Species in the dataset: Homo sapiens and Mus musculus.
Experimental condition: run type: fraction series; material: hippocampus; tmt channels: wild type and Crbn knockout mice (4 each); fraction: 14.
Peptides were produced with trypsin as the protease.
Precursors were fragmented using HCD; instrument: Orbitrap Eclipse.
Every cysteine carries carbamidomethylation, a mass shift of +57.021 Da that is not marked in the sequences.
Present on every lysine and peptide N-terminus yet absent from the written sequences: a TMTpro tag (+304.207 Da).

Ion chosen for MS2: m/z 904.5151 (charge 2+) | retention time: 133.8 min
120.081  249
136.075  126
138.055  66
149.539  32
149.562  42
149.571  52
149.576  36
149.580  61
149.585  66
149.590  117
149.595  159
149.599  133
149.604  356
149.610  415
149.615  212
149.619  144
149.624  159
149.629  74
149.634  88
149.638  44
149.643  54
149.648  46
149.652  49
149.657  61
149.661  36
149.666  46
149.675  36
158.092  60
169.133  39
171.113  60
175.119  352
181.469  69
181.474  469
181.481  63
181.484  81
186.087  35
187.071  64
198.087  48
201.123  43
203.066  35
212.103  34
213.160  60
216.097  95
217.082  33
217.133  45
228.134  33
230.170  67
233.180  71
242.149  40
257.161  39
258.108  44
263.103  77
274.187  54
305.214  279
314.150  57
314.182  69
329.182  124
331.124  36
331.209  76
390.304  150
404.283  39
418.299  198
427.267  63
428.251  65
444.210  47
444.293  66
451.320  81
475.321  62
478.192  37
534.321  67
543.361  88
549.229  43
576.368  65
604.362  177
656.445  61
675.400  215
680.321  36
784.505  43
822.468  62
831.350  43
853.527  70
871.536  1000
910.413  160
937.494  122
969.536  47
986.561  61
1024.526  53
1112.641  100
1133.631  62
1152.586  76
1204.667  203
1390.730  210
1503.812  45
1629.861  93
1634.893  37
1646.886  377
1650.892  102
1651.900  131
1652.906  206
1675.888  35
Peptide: LGEAFDSQLVIGVR
Estimated probability: 99%
Mods: only the fixed ones
Elemental formula: C75[13C]7H135N19[15N]2O24
Monoisotopic mass: 1807.0164 Da
Precursor error: -0.4 ppm
Explained intensity: 44%
Cleavages seen: 13 of 13
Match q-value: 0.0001
Order not fixed by the main ion series: none
Peak identities:
175.12  y1
274.19  y2
331.21  y3
444.29  y4
543.36  y5
656.45  y6
784.51  y7
871.54  y8
986.56  y9
1133.63  y10
1204.67  y11
1390.73  y13
418.30  b1
475.32  b2
604.36  b3
675.40  b4
822.47  b5
937.49  b6
1024.53  b7
1152.59  b8
158.09  y1-17
257.16  y2-17
314.18  y3-17
427.27  y4-17
853.53  y8-18
969.54  y9-17
390.30  a1
576.37  a3
258.11  internal GEA
329.18  internal SQL
331.12  internal DSQ
428.25  internal SQLV
444.21  internal DSQL
478.19  internal FDSQ
120.08  immonium F
305.21  tag ion